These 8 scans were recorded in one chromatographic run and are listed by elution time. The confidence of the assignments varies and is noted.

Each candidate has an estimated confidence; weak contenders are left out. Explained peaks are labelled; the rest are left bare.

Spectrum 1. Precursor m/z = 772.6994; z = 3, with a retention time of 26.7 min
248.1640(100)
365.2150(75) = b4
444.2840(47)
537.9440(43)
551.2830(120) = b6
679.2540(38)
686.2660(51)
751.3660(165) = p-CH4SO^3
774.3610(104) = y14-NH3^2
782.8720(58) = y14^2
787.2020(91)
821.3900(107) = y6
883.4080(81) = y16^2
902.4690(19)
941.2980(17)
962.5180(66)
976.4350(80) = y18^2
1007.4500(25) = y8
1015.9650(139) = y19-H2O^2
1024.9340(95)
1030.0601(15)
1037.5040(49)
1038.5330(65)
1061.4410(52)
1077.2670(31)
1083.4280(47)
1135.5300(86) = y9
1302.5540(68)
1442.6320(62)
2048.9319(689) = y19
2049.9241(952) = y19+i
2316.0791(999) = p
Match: APVPADSNSGVGEKADEELM(+15.99)QR
Chance of being right: 0.90
Formula: C94H154N28O38S; Theoretical neutral mass: 2315.0700 Da; Precursor mass error: +2.8 ppm; Bond coverage: 7 of 21; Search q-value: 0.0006; Measured neutral mass: 2315.076 Da

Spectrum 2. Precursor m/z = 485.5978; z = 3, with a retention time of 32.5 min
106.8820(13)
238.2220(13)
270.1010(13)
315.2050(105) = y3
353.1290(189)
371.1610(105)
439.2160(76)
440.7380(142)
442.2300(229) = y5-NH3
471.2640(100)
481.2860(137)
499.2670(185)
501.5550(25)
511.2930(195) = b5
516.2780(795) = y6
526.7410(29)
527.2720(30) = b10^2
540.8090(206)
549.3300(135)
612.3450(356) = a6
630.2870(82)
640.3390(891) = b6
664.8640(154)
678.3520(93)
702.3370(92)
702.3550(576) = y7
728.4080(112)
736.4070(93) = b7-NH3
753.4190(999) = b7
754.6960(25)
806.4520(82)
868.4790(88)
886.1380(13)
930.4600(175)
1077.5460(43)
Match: RIPSGELWGGSPAK
Chance of being right: 0.90
Formula: C65H103N19O19; Theoretical neutral mass: 1453.7678 Da; Precursor mass error: +2.6 ppm; Bond coverage: 6 of 13; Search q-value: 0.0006; Measured neutral mass: 1453.772 Da

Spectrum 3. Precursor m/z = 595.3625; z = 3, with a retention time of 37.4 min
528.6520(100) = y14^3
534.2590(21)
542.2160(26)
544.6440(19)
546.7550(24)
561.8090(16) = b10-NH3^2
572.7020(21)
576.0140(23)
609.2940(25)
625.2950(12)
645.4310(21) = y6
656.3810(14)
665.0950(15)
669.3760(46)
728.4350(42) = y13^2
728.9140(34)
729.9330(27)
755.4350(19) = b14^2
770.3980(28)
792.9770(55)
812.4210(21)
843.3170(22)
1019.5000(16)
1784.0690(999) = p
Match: SIKPLDRDTLLASVKK
Chance of being right: 0.60
Close rivals: something else, 0.40
Measured neutral mass: 1783.066 Da

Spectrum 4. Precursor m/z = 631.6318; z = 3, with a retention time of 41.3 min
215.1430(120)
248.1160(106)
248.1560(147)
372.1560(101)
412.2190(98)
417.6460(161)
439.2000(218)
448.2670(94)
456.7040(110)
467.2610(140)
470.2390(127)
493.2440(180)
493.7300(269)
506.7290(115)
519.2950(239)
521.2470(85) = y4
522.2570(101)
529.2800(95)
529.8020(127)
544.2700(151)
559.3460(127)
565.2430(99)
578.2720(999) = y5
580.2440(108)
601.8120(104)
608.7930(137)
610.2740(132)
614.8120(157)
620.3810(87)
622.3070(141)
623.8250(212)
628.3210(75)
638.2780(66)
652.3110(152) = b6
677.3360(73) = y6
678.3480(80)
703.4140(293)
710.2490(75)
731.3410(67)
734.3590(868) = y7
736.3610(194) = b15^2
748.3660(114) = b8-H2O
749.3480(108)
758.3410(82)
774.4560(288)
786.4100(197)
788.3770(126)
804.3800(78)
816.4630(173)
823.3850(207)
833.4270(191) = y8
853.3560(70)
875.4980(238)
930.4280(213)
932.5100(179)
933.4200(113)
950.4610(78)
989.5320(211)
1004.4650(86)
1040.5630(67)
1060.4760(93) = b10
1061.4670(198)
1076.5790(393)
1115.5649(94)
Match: GVVHC(+57.02)VGGYMVGVGVSC(+57.02)R
Chance of being right: 0.90
Formula: C79H129N25O23S3; Theoretical neutral mass: 1891.8855 Da; Precursor mass error: -6.3 ppm; Bond coverage: 7 of 17; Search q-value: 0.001; Measured neutral mass: 1891.874 Da

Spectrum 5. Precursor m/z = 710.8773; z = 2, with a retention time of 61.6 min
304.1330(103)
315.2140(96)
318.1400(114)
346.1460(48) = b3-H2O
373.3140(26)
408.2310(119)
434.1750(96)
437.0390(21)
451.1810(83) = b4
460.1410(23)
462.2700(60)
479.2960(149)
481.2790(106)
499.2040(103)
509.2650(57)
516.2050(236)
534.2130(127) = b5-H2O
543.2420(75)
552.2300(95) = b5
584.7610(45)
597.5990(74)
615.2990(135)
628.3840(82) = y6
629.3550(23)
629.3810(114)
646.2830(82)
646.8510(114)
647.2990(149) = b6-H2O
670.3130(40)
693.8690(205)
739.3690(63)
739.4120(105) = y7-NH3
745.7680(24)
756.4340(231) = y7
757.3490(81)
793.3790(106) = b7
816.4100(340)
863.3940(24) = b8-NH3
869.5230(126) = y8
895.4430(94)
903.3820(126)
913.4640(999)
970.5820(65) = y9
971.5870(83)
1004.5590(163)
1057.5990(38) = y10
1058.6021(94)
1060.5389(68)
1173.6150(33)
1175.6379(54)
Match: (+42.01)-SSFSTLQSLGPVR
Chance of being right: 0.90
Formula: C62H101N17O21; Theoretical neutral mass: 1419.7358 Da; Precursor mass error: +3.0 ppm; Bond coverage: 5 of 12; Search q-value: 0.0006; Measured neutral mass: 1419.740 Da

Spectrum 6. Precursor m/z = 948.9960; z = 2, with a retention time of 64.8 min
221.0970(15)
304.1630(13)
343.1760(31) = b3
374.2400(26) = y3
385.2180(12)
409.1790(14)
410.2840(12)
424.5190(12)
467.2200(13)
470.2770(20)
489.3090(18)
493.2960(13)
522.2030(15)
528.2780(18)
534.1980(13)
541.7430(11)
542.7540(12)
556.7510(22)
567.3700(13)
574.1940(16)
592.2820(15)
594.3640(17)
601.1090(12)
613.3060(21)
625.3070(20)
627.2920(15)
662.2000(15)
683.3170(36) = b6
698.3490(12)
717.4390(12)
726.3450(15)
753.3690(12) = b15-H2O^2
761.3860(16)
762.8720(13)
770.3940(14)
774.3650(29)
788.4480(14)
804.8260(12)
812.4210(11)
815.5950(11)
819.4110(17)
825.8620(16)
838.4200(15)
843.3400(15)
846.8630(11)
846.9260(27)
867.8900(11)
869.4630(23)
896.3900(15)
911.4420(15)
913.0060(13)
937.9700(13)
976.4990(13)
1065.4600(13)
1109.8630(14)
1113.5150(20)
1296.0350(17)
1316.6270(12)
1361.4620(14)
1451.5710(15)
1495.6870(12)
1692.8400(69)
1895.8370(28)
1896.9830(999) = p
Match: ADRPQDEVAQAIASALNK
Chance of being right: 0.55
Close rivals: something else, 0.45
Measured neutral mass: 1895.977 Da

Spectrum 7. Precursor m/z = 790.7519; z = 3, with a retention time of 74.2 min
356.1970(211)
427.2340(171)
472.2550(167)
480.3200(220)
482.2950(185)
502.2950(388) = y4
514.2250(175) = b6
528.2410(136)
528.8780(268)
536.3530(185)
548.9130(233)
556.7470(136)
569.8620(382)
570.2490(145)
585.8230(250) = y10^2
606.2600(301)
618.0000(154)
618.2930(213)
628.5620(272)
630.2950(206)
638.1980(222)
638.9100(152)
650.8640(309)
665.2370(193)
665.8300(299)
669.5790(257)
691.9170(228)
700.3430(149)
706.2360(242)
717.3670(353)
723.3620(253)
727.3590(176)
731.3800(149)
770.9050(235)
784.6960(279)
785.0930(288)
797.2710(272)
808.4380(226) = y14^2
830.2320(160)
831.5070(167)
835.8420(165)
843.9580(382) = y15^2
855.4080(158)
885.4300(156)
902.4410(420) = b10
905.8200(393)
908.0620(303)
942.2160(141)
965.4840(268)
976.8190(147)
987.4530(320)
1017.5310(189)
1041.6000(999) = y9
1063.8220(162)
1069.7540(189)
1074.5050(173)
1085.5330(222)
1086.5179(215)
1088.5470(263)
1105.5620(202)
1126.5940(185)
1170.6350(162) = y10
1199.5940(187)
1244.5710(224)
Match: GAGVDNVAAFIGQEPDTIINQLK
Chance of being right: 0.90
Formula: C104H168N28O35; Theoretical neutral mass: 2369.2227 Da; Precursor mass error: +4.7 ppm; Bond coverage: 7 of 22; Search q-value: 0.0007; Measured neutral mass: 2369.234 Da

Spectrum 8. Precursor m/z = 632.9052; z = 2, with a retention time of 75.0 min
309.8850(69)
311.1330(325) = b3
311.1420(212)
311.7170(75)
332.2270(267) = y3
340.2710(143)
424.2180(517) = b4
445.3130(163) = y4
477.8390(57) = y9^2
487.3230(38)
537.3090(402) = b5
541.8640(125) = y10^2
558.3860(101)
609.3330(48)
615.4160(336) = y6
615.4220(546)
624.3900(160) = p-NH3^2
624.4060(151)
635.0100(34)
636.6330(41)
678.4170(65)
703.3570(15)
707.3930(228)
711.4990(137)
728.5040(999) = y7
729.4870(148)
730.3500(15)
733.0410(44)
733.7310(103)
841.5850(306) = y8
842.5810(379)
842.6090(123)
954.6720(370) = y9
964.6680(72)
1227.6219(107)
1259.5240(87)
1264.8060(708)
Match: (-17.03)-QAQLLLGIIGKK
Chance of being right: 0.99
Formula: C59H105N15O15; Theoretical neutral mass: 1263.7915 Da; Precursor mass error: +3.5 ppm; Bond coverage: 7 of 11; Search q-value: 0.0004; Measured neutral mass: 1263.796 Da

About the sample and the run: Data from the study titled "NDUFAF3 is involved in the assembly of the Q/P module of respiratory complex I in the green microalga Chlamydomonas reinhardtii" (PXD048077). This one is from Chlamydomonas reinhardtii. Conditions of this sample: material: purified mitochondria; extract: immunoprecipitation eluate. Protease: trypsin. Source instrument: Q Exactive.